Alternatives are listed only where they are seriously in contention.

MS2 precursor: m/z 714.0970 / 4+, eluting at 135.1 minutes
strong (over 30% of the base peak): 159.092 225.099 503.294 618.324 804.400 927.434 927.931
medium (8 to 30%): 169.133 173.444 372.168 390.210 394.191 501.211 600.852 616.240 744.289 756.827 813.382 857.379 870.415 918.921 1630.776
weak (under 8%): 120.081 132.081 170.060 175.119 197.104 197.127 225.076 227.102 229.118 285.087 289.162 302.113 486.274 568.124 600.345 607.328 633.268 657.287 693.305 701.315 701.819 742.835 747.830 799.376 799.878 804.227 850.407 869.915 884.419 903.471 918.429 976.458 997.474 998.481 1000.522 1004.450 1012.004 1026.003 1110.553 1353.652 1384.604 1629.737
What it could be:
  SHFEDQLFQDHQLLDPVWDLTNR 99%
PTMs: none
Formula: C128H185N35O40
Error: +2.5 ppm
Fragment matches: y(1)+ (175.119), y(2)+ (289.162), y(3)+ (390.210), y(4)+ (503.294), y(5)+ (618.324), y(6)+ (804.400), y(7)+ (903.471), y(8)+ (1000.522), b(2)+ (225.099), b(3)+ (372.168), b(4)+ (501.211), b(5)+ (616.240), b(6)+ (744.289), b(7)+ (857.379), b(8)+ (1004.450), b(11)+ (1384.604), b(12)++ (756.827), b(13)++ (813.382), b(14)++ (869.915), b(15)++ (927.434), y(4)-NH3+ (486.274), y(6)-NH3++ (394.191), y(18)-H2O++ (1110.553), b(12)-H2O++ (747.830), b(15)-H2O++ (918.429), b(15)-NH3++ (918.921), a(2)+ (197.104), a(8)+ (976.458), int PV-CO (169.133), int PV (197.127), int LD (229.118), int WD (302.113), immonium F (120.081), immonium W (159.092), b(14)++ isotope (870.415), b(15)++ isotope (927.931)

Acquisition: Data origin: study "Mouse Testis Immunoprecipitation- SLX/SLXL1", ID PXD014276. The sample was prepared from Mus musculus. The digest was prepared with trypsin. Fragmented using HCD.